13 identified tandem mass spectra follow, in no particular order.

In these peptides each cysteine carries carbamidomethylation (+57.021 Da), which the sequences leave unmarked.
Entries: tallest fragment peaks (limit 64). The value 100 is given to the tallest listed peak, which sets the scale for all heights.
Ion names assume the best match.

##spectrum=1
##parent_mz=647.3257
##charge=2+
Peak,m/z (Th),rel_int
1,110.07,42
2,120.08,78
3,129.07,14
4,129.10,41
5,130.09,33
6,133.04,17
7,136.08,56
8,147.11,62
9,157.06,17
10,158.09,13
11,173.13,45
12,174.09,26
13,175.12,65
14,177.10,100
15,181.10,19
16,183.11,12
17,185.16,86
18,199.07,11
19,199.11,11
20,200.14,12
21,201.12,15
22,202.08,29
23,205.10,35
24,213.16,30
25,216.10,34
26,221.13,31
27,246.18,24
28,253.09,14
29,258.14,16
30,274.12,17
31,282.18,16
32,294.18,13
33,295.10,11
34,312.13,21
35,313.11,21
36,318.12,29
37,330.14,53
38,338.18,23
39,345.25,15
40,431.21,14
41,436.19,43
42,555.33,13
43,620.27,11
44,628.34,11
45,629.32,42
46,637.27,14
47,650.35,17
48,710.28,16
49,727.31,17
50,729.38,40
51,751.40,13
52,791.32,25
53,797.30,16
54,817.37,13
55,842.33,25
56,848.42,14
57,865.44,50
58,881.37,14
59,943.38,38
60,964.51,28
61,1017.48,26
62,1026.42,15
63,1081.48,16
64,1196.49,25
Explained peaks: 129.10 y1-H2O, 130.09 y1-NH3, 147.11 y1, 174.09 a2, 202.08 b2, 246.18 y2, 312.13 b3-H2O, 313.11 b3-NH3, 330.14 b3, 345.25 y3, 650.35 y6, 751.40 y7, 848.42 y8-NH3, 865.44 y8, 964.51 y9
Peptide: NSQVNTSSMVVK
Chance of being right: 99%
Cleavages seen: 8 of 11
Residues the ladder does not order: N1-S2, S7-M9

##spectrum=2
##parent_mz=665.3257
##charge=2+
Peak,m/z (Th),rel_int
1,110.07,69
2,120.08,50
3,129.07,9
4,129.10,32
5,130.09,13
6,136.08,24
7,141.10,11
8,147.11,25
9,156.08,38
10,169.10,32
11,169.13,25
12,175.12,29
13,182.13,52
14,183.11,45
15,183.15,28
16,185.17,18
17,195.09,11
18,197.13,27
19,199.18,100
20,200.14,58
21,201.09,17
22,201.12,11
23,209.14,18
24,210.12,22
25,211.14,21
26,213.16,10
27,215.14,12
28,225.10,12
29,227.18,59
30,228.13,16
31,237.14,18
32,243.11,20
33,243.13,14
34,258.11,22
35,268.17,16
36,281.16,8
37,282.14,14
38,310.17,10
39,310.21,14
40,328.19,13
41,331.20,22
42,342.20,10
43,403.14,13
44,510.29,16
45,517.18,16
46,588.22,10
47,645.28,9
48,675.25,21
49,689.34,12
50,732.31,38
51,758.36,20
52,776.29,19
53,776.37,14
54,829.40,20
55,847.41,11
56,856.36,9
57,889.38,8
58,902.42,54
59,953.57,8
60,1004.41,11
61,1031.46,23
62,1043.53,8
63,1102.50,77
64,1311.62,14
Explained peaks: 110.07 imm. H, 156.08 y1, 199.18 a2, 225.10 y2-H2O, 227.18 b2, 243.11 y2, 328.19 internal IVD, 403.14 y3, 517.18 y4, 588.22 y5, 675.25 y6, 776.29 y7, 889.38 y8, 1004.41 y9
Peptide: LIVDLTSANCSH
Chance of being right: 99%
Cleavages seen: 10 of 11
Residues the ladder does not order: none

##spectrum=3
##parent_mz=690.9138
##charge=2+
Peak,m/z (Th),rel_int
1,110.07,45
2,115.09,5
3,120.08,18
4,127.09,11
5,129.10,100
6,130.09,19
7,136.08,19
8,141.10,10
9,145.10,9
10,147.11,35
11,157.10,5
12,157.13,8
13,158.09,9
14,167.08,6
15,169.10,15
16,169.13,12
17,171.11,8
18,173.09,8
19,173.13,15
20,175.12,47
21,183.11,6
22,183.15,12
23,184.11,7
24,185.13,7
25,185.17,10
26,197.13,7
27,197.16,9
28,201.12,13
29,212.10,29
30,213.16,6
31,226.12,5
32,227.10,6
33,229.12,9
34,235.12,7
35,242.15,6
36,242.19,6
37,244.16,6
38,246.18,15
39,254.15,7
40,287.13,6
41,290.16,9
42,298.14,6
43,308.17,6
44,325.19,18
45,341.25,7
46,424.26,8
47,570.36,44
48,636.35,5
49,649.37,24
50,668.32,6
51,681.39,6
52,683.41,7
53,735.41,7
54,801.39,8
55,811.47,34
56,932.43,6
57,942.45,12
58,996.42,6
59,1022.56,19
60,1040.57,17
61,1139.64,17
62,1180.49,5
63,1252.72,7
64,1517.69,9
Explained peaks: 129.10 y1-H2O, 130.09 y1-NH3, 147.11 y1, 242.19 b2, 246.18 y2, 325.19 internal PNI, 341.25 b3, 424.26 internal PNIV, 570.36 y5, 681.39 y6-NH3, 683.41 b6, 811.47 b7, 1022.56 b9, 1040.57 y9, 1139.64 y10, 1252.72 y11
Peptide: KLVNDIQPNIVK
Chance of being right: 99%
Cleavages seen: 8 of 11
Protein: Transgelin (LOC118264164, A0A2H1VJF7)
Residues: 64-75
Residues the ladder does not order: N4-I6, P8-N9

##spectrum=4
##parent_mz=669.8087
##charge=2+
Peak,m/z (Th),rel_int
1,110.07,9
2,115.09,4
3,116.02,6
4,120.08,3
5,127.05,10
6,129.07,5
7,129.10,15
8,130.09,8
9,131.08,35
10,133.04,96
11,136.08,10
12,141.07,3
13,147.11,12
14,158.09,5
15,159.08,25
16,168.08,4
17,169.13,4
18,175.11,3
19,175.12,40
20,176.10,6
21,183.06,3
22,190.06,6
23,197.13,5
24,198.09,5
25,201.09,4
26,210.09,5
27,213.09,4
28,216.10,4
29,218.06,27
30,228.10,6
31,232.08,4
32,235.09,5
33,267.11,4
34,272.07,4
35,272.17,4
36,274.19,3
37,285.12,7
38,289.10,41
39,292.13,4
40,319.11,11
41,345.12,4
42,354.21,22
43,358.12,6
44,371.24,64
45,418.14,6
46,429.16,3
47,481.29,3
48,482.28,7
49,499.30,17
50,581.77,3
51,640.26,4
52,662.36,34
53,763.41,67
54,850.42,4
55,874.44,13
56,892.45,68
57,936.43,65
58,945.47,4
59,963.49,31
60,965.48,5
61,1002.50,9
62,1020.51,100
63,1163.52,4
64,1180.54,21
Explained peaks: 129.07 internal GA, 131.08 a2, 133.04 imm. C(cam), 136.08 imm. Y, 141.07 b2-H2O, 158.09 y1-NH3, 159.08 b2, 169.13 internal PV-CO, 175.12 y1, 190.06 internal CG-CO, 197.13 internal PV, 201.09 internal AE, 218.06 internal CG, 232.08 internal AC, 274.19 y2, 289.10 internal ACG, 292.13 internal YQ, 319.11 b3, 354.21 y3-NH3, 358.12 b4-H2O, 371.24 y3, 418.14 internal CGAE, 429.16 b5-H2O, 481.29 y4-H2O, 482.28 y4-NH3, 499.30 y4, 581.77 y10-H2O(2+), 662.36 y5, 763.41 y6, 874.44 y7-H2O, 892.45 y7, 945.47 y8-H2O, 963.49 y8, 1002.50 y9-H2O, 1020.51 y9, 1163.52 y10-NH3, 1180.54 y10
Peptide: SACGAETYQPVR
Chance of being right: 99%
Cleavages seen: 10 of 11
Protein: DNA replication licensing factor MCM7 (LOC118262492, A0A2H1V398)
Residues: 186-197
Residues the ladder does not order: S1-A2

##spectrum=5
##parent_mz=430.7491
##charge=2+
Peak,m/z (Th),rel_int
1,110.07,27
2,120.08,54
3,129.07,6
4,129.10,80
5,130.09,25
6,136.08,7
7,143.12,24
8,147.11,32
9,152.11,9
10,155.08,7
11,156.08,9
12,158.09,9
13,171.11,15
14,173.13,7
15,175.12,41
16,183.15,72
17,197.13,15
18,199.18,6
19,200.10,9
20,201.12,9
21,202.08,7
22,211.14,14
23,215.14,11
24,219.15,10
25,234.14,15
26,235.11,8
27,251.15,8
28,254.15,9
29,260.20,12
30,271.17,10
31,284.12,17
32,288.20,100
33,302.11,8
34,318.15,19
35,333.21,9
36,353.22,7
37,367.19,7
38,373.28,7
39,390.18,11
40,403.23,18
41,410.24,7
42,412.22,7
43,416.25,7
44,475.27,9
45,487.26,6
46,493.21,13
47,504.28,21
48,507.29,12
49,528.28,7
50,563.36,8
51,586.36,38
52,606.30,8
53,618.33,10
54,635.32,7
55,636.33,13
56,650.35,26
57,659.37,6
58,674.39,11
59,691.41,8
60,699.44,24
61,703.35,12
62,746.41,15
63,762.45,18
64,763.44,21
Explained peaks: 129.10 y1-H2O, 130.09 y1-NH3, 147.11 y1, 183.15 a2, 211.14 b2, 234.14 y2, 318.15 internal GLM(+15.99), 333.21 y3, 416.25 y4-CH4SO, 528.28 b5, 563.36 b6-CH4SO, 586.36 y6-CH4SO, 650.35 y6, 699.44 y7-CH4SO, 746.41 y7-NH3, 763.44 y7
Peptide: PLGLM(+15.99)VSK
Chance of being right: 99%
Cleavages seen: 5 of 7
Residues the ladder does not order: G3-M5

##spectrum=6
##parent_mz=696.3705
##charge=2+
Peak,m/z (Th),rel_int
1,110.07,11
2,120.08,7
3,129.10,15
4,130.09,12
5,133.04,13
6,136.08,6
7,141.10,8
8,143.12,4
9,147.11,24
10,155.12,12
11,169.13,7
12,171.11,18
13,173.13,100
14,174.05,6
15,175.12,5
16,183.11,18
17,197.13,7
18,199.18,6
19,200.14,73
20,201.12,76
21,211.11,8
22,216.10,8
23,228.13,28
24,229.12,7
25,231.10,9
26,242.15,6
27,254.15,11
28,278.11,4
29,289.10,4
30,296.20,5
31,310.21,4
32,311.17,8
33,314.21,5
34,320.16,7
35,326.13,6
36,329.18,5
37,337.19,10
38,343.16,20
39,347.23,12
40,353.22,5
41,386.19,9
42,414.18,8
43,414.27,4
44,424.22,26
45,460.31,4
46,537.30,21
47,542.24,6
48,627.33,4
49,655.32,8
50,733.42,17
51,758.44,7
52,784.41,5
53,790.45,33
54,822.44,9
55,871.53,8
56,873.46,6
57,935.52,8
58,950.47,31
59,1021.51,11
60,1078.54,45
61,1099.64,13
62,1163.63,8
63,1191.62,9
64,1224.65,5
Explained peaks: 129.10 y1-H2O, 130.09 y1-NH3, 133.04 imm. C(cam), 143.12 internal LG-CO, 147.11 y1, 169.13 internal PV-CO, 171.11 internal LG, 173.13 a2, 183.11 b2-H2O, 197.13 internal PV, 201.12 b2, 242.15 internal LGA, 254.15 internal GPV, 278.11 internal SW(+3.99), 289.10 internal GAC, 296.20 b3-H2O, 310.21 internal PVL, 314.21 b3, 320.16 y2-NH3, 337.19 y2, 353.22 b4-H2O, 414.18 internal CGPV, 424.22 y3, 537.30 y4, 733.42 y6, 790.45 y7, 950.47 y8, 1021.51 y9, 1078.54 y10, 1191.62 y11
Peptide: SLLGACGPVLSW(+3.99)K
Chance of being right: 90%
Cleavages seen: 10 of 12
Residues the ladder does not order: S1-L2, P8-V9

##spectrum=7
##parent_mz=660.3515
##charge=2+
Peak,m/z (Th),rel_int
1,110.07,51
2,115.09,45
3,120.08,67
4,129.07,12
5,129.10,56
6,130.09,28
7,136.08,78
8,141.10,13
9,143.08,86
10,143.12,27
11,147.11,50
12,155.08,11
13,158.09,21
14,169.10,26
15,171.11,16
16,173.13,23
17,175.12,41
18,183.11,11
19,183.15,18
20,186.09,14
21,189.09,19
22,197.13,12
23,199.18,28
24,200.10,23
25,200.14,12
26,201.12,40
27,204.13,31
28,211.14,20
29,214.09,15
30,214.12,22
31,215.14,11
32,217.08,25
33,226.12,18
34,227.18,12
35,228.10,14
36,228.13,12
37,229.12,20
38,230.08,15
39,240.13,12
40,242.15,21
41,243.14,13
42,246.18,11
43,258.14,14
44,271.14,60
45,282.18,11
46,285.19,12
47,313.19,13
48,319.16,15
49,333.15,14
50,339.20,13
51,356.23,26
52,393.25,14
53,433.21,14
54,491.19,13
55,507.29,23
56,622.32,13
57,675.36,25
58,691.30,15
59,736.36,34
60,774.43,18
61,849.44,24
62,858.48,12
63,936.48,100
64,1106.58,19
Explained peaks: 115.09 a2, 120.08 imm. F, 129.10 y1-H2O, 130.09 y1-NH3, 143.08 b2, 147.11 y1, 200.10 internal AAG, 214.12 b3, 240.13 internal GIS-H2O, 242.15 internal AGI, 243.14 a4, 246.18 y2, 258.14 internal GIS, 271.14 b4, 313.19 internal AAGI, 393.25 y3, 491.19 internal NDNF, 507.29 y4, 622.32 y5, 736.36 y6, 849.44 y7, 936.48 y8, 1106.58 y10
Peptide: AAAGISLNDNFVK
Chance of being right: 99%
Cleavages seen: 11 of 12
Residues the ladder does not order: none

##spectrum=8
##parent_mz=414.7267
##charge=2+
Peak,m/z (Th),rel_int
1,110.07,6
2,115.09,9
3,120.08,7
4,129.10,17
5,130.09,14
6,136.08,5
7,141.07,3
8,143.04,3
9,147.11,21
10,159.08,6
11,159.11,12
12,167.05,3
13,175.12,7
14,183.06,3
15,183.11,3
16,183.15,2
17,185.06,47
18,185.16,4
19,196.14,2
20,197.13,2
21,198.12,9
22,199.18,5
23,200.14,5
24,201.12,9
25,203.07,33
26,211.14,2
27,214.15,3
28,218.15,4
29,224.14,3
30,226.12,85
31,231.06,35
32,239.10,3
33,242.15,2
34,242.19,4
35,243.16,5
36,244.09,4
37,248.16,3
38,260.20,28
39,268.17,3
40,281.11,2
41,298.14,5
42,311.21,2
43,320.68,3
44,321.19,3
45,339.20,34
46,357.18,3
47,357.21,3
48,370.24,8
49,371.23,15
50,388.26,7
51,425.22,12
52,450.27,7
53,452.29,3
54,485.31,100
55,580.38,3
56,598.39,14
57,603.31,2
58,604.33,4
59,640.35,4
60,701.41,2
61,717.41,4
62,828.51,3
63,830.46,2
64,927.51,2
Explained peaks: 129.10 y1-H2O, 130.09 y1-NH3, 147.11 y1, 183.15 internal LP-CO, 198.12 internal PQ-CO, 203.07 a2, 211.14 internal LP, 214.15 internal QI-CO, 226.12 internal PQ, 231.06 b2, 242.15 internal QI, 242.19 y2-H2O, 243.16 y4(2+), 260.20 y2, 339.20 internal LPQ, 357.21 y6(2+), 370.24 y3-H2O, 371.23 y3-NH3, 388.26 y3, 452.29 internal LPQI, 485.31 y4, 598.39 y5
Peptide: DDLPQIK
Chance of being right: 99%
Cleavages seen: 6 of 6
Residues the ladder does not order: none

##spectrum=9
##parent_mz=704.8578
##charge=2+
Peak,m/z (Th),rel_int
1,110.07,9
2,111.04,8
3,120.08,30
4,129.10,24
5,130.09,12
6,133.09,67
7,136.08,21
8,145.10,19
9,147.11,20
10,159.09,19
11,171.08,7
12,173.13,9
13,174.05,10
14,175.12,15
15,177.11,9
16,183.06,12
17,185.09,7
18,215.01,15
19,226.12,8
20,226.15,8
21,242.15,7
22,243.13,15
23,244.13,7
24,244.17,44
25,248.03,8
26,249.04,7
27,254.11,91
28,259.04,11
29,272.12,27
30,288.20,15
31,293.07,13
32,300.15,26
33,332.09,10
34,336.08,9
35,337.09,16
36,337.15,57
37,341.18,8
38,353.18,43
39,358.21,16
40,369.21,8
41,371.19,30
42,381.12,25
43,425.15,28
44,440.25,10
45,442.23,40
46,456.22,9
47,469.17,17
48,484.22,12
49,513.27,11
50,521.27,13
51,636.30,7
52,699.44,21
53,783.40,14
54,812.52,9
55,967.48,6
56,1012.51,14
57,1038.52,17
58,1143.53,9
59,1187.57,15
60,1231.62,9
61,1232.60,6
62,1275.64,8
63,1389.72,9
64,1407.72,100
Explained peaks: 120.08 imm. F, 129.10 y1-H2O, 130.09 y1-NH3, 136.08 imm. Y, 147.11 y1, 171.08 b2, 226.15 y2-H2O, 242.15 internal VAA, 244.13 a3, 244.17 y2, 254.11 b3-H2O, 272.12 b3, 341.18 y3-NH3, 353.18 b4-H2O, 358.21 y3, 371.19 b4, 442.23 b5, 513.27 b6, 521.27 y4, 636.30 y5, 967.48 y8, 1038.52 y9
Peptide: (+27.99)-AATVAALFDYNPK
Chance of being right: 90%
Cleavages seen: 10 of 12
Residues the ladder does not order: A1-A2, L7-F8

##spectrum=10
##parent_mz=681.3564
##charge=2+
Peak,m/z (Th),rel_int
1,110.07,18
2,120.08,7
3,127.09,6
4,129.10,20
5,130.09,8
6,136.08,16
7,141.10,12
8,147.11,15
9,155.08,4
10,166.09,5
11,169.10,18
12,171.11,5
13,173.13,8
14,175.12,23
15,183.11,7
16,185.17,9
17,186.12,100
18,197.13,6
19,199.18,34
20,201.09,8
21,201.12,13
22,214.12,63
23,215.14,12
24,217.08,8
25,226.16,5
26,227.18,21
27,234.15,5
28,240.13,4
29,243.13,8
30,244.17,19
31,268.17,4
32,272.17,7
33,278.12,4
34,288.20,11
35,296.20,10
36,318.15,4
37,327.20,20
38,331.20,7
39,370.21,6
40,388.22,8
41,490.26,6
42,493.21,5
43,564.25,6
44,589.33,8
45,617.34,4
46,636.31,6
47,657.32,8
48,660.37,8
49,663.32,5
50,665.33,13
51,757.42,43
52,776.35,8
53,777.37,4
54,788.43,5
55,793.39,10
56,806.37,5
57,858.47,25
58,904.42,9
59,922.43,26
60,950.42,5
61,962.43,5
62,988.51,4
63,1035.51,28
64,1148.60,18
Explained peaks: 129.10 y1-H2O, 130.09 y1-NH3, 147.11 y1, 186.12 a2, 199.18 internal IL-CO, 214.12 b2, 215.14 internal LE-CO, 226.16 y2-H2O, 227.18 internal IL, 243.13 internal LE, 244.17 y2, 278.12 internal SW(+3.99), 327.20 b3, 331.20 y3, 370.21 y4-H2O, 388.22 y4, 665.33 y6, 776.35 y7-NH3, 793.39 y7, 904.42 y8-H2O, 922.43 y8, 1035.51 y9, 1148.60 y10
Peptide: NVILEQSW(+3.99)GSPK
Chance of being right: 90%
Cleavages seen: 9 of 11
Residues the ladder does not order: N1-V2, S7-W8

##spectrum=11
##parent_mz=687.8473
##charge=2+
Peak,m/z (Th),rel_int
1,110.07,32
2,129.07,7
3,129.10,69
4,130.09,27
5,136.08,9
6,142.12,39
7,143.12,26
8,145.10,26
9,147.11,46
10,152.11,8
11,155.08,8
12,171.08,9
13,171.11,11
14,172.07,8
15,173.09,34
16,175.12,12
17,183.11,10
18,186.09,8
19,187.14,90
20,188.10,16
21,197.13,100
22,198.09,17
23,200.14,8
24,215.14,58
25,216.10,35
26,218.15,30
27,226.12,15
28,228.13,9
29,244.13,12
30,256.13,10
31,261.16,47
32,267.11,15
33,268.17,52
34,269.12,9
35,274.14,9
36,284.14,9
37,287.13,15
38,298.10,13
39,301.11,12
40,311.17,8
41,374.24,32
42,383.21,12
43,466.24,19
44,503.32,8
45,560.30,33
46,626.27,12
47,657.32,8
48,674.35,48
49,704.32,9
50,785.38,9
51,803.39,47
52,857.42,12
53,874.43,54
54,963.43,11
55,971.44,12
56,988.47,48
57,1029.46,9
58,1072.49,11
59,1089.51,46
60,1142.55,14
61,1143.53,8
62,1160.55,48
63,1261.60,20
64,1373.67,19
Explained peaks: 129.10 y1-H2O, 130.09 y1-NH3, 145.10 internal TA-CO, 147.11 y1, 155.08 internal TA-H2O, 172.07 internal NG, 173.09 internal TA, 186.09 internal NA, 187.14 a2, 188.10 internal TN-CO, 197.13 b2-H2O, 198.09 internal TN-H2O, 200.14 internal LN-CO, 215.14 b2, 216.10 internal TN, 228.13 internal LN, 244.13 y2-NH3, 256.13 internal TAT-H2O, 261.16 y2, 268.17 b3-H2O, 269.12 internal ATN-H2O, 274.14 internal TAT, 287.13 internal ATN, 301.11 internal ENG, 374.24 y3, 560.30 y5, 657.32 y6-NH3, 674.35 y6, 785.38 y7-H2O, 803.39 y7, 874.43 y8, 971.44 y9-NH3, 988.47 y9, 1072.49 y10-NH3, 1089.51 y10, 1142.55 y11-H2O, 1143.53 y11-NH3, 1160.55 y11, 1261.60 y12
Peptide: ITATNAENGELNK
Chance of being right: 99%
Cleavages seen: 11 of 12
Residues the ladder does not order: G9-E10

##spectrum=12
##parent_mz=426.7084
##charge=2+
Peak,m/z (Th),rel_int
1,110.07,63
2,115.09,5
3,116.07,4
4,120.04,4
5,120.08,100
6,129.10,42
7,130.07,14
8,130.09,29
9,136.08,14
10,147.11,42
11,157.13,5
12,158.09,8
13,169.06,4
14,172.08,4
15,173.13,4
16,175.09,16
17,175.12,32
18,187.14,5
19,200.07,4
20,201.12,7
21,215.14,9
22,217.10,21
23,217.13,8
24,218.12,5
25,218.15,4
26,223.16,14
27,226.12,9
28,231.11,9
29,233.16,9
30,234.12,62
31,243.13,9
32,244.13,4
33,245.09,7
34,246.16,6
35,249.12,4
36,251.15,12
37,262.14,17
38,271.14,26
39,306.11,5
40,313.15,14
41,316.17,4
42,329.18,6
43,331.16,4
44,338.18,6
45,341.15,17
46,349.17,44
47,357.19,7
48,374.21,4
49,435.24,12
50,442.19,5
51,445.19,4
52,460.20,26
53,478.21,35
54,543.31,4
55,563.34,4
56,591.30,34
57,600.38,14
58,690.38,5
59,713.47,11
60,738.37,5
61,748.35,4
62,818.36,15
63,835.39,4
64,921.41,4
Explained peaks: 120.08 imm. F, 129.10 y1-H2O, 130.09 y1-NH3, 147.11 y1, 215.14 internal LE-CO, 234.12 a2, 243.13 internal LE, 244.13 y2-H2O, 245.09 b2-NH3, 262.14 y2, 331.16 y3-H2O, 349.17 y3, 357.19 b3-H2O, 445.19 internal LESD, 460.20 y4-H2O, 478.21 y4, 591.30 y5, 738.37 y6
Peptide: NFLESDK
Chance of being right: 99%
Cleavages seen: 6 of 6
Residues the ladder does not order: none

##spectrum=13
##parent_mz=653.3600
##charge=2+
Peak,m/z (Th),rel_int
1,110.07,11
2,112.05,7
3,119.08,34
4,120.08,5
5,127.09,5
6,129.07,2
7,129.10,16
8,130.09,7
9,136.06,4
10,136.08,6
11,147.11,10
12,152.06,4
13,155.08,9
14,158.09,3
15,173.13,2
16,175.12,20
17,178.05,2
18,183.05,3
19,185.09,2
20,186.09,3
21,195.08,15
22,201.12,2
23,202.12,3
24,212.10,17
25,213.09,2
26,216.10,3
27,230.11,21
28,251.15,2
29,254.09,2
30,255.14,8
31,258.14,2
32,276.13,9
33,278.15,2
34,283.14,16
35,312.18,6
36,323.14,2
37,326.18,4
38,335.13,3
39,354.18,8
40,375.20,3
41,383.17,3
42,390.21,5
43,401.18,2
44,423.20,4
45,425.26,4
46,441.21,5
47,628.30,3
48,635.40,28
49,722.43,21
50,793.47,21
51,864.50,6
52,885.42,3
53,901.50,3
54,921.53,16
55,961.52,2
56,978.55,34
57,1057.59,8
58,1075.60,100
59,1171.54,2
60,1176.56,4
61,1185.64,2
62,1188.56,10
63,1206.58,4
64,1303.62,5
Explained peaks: 110.07 imm. H, 127.09 internal PG-CO, 129.07 internal GA, 155.08 internal PG, 158.09 y1-NH3, 175.12 y1, 185.09 internal SP, 186.09 internal GGA, 202.12 a2, 212.10 b2-H2O, 213.09 b2-NH3, 230.11 b2, 251.15 internal LH, 283.14 internal QPG, 312.18 y2, 354.18 internal PGGAA, 423.20 b5-H2O, 425.26 y3, 441.21 b5, 635.40 y5, 722.43 y6, 793.47 y7, 864.50 y8, 921.53 y9, 961.52 y10-NH3, 978.55 y10, 1057.59 y11-H2O, 1075.60 y11, 1185.64 y12-H2O
Peptide: TQPGGAASPLLHR at M+1
Chance of being right: 99%
Cleavages seen: 10 of 12
Protein: Integrator complex subunit 1 isoform X1 (LOC118275732, A0A9R0EVC6)
Residues: 1779-1791
Residues the ladder does not order: T1-Q2, P9-L10

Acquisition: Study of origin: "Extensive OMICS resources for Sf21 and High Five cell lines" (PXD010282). Organisms in this study: Spodoptera frugiperda and Trichoplusia ni. The digestion used trypsin. Charge deconvolution was applied to those fragments whose charge was readable.